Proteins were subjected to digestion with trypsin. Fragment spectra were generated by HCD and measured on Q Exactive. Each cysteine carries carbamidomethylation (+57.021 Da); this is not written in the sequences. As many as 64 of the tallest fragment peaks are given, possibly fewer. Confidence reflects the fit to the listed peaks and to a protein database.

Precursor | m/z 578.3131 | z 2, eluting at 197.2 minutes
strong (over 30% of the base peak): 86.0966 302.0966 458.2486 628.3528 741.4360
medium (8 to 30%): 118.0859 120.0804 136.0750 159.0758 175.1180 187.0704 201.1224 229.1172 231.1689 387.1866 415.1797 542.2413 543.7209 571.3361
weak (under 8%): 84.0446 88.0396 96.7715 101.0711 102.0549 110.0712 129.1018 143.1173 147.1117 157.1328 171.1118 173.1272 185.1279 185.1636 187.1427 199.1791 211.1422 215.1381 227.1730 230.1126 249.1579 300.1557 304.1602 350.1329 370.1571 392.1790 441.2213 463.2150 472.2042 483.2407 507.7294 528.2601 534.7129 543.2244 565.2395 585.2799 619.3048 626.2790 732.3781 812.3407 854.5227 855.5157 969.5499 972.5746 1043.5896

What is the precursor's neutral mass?
By the relation M = (m/z − 1.00728) × 2, M is 1154.612 Da.

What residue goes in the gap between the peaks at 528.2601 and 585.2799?
The peaks are 57.0198 apart, matching glycine (G) with residue mass 57.0215.

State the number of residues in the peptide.
Peptide length = 10 residues.

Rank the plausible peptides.
DADLIGIPWR
Estimated confidence: 99%

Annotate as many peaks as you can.
y_1 175.1180; y_3 458.2486; y_4 571.3361; y_5 628.3528; y_6 741.4360; y_7 854.5227; y_8 969.5499; b_2 187.0704; b_3 302.0966; b_4 415.1797; b_5 528.2601; b_6 585.2799; y_3-NH3 441.2213; a_1 88.0396; a_2 159.0758; a_4 387.1866; internal IG-CO 143.1173; internal IG 171.1118; internal LI-CO 199.1791; internal DL-CO 201.1224; internal IP 211.1422; internal LI 227.1730; internal DL 229.1172; internal ADL 300.1557; imm(L/I) 86.0966

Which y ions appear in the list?
y1, y3, y4, y5, y6, y7 and y8.

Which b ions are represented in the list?
b2, b3, b4, b5 and b6.

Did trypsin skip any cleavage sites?
Missed cleavages: none.

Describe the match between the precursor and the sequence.
Calc. m/z 578.3115, error +2.8 ppm.